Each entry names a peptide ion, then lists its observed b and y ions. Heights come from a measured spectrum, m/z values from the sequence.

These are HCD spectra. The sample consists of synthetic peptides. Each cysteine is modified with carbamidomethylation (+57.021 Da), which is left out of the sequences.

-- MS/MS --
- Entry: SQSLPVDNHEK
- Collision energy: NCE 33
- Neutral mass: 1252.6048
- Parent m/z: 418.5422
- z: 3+
ProductMz  intensity  annotation
147.11  9  y1
207.11  1  y3^2+
216.10  21  b2
264.13  2  y4^2+
276.16  4  y2
303.13  5  b3
413.21  10  y3
416.21  3  b4
419.71  100  y7^2+
476.25  4  y8^2+
513.27  2  b5
527.26  10  y4
642.28  31  y5
741.35  18  y6
838.41  34  y7

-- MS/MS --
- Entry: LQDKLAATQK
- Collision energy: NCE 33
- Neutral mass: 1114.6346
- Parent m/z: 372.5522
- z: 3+
ProductMz  intensity  annotation
147.11  86  y1
242.15  26  b2
275.17  33  y2
357.18  5  b3
376.22  59  y3
380.24  12  y7^2+
437.75  9  y8^2+
447.26  56  y4
485.27  15  b4
518.29  100  y5
598.36  12  b5
631.38  50  y6
759.47  13  y7

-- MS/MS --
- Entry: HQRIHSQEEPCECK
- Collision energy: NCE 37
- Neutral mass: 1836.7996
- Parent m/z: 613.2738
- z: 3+
ProductMz  intensity  annotation
147.11  26  y1
211.62  2  b3^2+
266.12  16  b2
307.14  74  y2
336.69  24  b5^2+
347.14  7  y5^2+
380.20  21  b6^2+
422.23  21  b3
436.19  12  y3
444.23  27  b7^2+
508.75  55  b8^2+
535.31  21  b4
573.28  100  b9^2+
596.22  18  y4
621.80  18  b10^2+
652.26  1  y10^2+
672.37  37  b5
693.27  80  y5
701.82  16  b11^2+
759.40  6  b6
766.34  15  b12^2+
786.85  9  y12^2+
822.31  8  y6
846.35  1  b13^2+
850.88  18  y13^2+
887.46  6  b7
951.35  13  y7
1016.50  10  b8
1079.41  2  y8
1145.54  30  b9
1166.45  9  y9

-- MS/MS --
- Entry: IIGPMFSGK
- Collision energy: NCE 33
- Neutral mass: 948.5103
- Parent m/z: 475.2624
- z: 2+
ProductMz  intensity  annotation
147.11  4  y1
204.13  5  y2
227.18  13  b2
284.20  2  b3
291.17  23  y3
333.67  9  y6^2+
362.18  1  y7^2+
438.23  25  y4
569.28  8  y5
666.33  15  y6
723.35  100  y7
836.43  18  y8

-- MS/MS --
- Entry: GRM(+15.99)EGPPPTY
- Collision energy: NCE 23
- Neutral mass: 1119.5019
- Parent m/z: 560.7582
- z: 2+
ProductMz  intensity  annotation
182.08  26  y1
214.13  2  b2
274.12  1  b5^2+
283.13  7  y2
322.64  15  b6^2+
361.17  2  b3
371.17  76  b7^2+
380.18  19  y3
419.70  39  b8^2+
470.22  100  b9^2+
477.23  33  y4
490.21  8  b4
547.23  25  b5
574.29  19  y5
631.31  5  y6
644.28  35  b6
741.33  19  b7
760.35  1  y7
907.39  1  y8
939.44  18  b9

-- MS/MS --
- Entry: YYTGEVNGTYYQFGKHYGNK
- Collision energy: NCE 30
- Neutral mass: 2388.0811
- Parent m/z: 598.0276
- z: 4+
ProductMz  intensity  annotation
131.08  7  y2^2+
147.11  15  y1
261.16  9  y2
318.18  15  y3
327.13  50  b2
402.21  5  y7^2+
428.18  13  b3
468.89  11  y11^3+
475.75  12  y8^2+
481.24  16  y4
502.58  7  y12^3+
539.78  16  y9^2+
592.62  14  y15^3+
614.25  27  b5
618.30  28  y5
621.31  63  y10^2+
702.84  100  y11^2+
753.36  32  y12^2+
781.87  82  y13^2+
803.42  24  y7
838.89  68  y14^2+
888.43  25  y15^2+
950.48  24  y8
952.95  9  y16^2+
981.46  18  y17^2+
1078.54  12  y9
1241.61  9  y10

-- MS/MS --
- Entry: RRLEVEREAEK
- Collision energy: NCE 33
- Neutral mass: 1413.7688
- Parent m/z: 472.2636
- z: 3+
ProductMz  intensity  annotation
147.11  100  y1
157.11  13  b2^2+
278.17  38  b4^2+
347.19  17  y3
392.23  21  b6^2+
632.34  18  y5
634.84  21  b10^2+
860.45  17  y7

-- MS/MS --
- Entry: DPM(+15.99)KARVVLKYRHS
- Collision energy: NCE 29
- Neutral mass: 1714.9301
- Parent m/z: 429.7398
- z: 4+
ProductMz  intensity  annotation
106.05  35  y1
213.09  12  b2
243.11  5  y2
281.64  19  y4^2+
345.69  6  y5^2+
386.57  4  y9^3+
402.23  11  y6^2+
407.72  4  b7^2+
410.25  25  y10^3+
451.76  4  y7^2+
452.95  44  y11^3+
457.25  9  b8^2+
491.95  4  b12^3+
501.30  7  y8^2+
501.96  72  y12^3+
513.79  7  b9^2+
534.31  100  y13^3+
537.64  11  b13^3+
562.27  32  y4
577.84  4  b10^2+
614.87  5  y10^2+
678.91  6  y11^2+
690.37  7  y5
752.43  3  y12^2+
803.45  3  y6

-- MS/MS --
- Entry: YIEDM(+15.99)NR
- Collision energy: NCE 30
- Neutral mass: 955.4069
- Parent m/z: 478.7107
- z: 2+
ProductMz  intensity  annotation
175.12  18  y1
277.15  11  b2
289.16  2  y2
436.20  14  y3
551.22  15  y4
680.27  100  y5
793.35  17  y6

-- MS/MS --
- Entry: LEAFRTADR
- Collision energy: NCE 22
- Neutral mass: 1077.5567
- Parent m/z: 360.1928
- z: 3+
ProductMz  intensity  annotation
175.12  5  y1
243.13  8  b2
290.15  1  y2
309.67  1  y5^2+
314.17  1  b3
361.18  1  y3
383.20  5  y6^2+
418.72  100  y7^2+
461.24  1  b4
462.23  2  y4
483.24  96  y8^2+